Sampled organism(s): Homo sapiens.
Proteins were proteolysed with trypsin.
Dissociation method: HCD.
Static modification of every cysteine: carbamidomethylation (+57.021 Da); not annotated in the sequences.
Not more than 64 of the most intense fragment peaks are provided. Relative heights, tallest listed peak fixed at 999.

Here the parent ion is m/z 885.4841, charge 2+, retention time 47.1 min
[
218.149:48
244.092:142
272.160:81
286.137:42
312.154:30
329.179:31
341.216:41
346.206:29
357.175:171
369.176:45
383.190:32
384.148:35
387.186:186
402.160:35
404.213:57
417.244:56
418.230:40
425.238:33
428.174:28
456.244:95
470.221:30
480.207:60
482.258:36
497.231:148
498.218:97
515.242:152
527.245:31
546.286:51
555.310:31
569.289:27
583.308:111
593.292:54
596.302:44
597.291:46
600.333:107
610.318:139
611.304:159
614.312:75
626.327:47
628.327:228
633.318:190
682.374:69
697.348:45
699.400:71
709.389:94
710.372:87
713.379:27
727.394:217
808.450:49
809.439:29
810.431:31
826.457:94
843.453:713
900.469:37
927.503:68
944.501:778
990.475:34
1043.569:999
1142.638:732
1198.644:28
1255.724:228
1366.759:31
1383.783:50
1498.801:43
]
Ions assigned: 218.149 y2 | 346.206 y3 | 417.244 y4 | 546.286 y5 | 633.318 y6 | 843.453 y8 | 944.501 y9 | 1043.569 y10 | 1142.638 y11 | 1255.724 y12 | 1383.783 y13 | 1498.801 y14 | 272.160 b3 | 387.186 b4 | 515.242 b5 | 628.327 b6 | 727.394 b7 | 826.457 b8 | 927.503 b9 | 329.179 y3-NH3 | 1366.759 y13-NH3 | 369.176 b4-H2O | 497.231 b5-H2O | 498.218 b5-NH3 | 610.318 b6-H2O | 611.304 b6-NH3 | 709.389 b7-H2O | 710.372 b7-NH3 | 808.450 b8-H2O | 809.439 b8-NH3 | 600.333 a6 | 699.400 a7 | 244.092 int DQ | 286.137 int GID | 341.216 int QLV | 357.175 int IDQ | 456.244 int DQLV
Peptide: TGIDQLVVTPISQ(deam)AQAK - 95%
Mods: deamidation on Q13 | Monoisotopic mass: 1768.9571 Da | Precursor mass error: -1.9 ppm | Explained intensity: 85% | Bonds covered: 12 of 16 | Neutral mass: 1768.954 Da | Order taken from the database: T1-I3, P10-I11, A16-K17